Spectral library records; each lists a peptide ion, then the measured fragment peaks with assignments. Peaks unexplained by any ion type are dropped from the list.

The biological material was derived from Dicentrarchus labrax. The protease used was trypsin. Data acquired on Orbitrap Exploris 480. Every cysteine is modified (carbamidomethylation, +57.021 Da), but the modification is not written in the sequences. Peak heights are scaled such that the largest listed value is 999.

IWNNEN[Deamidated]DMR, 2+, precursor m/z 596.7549
BEGIN PEAKS
* 159.092 <454> imm W
* 175.119 <263> y1+
* 272.177 <397> a2+
* 300.168 <198> b2+
* 306.159 <708> y2+
* 421.188 <315> y3+
* 536.211 <233> y4+
* 779.294 <265> y6+
* 876.317 <257> y7-NH3+
* 893.342 <999> y7+
* 1079.410 <255> y8+
END PEAKS
ID confidence: 0.95